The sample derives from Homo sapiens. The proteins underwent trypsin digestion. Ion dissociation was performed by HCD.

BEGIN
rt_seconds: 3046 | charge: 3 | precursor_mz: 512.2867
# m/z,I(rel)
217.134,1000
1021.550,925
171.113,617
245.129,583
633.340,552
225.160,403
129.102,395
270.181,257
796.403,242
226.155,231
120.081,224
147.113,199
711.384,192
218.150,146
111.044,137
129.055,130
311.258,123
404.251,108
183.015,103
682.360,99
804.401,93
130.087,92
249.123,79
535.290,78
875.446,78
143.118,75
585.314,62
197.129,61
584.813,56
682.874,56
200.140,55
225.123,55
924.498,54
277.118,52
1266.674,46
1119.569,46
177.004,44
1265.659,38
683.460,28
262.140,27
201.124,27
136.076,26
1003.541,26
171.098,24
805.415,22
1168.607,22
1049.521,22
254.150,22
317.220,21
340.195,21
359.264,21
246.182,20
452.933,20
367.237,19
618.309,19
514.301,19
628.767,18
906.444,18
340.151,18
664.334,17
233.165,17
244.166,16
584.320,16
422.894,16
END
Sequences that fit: {"IGVPFPKNFMSVAK": 0.99}
PTMs: none
Elemental formula: C73H115N17O17S
Calculated mass: 1533.8378 Da
Backbone bonds with an ion: 13 of 13
Peak annotations:
147.11 → y1 +K
218.15 → y2 +A
317.22 → y3 +V
404.25 → y4 +S
535.29 → y5 +M
682.36 → y6 +F
796.40 → y7 +N
924.50 → y8 +K
1021.55 → y9 +P
584.81 → y10++ +F
633.34 → y11++ +P
682.87 → y12++ +V
711.38 → y13++ +G
171.11 → b2 +IG
270.18 → b3 +V
367.24 → b4 +P
514.30 → b5 +F
129.10 → y1-H2O
130.09 → y1-NH3
200.14 → y2-H2O
201.12 → y2-NH3
1003.54 → y9-H2O
143.12 → a2
197.13 → internal VP
217.13 → internal PF-CO
226.16 → internal PK
245.13 → internal PF
254.15 → internal GVP
340.20 → internal PKN
584.32 → internal PFPKN
618.31 → internal PKNFM
120.08 → imm. F
585.31 → y10++ iso1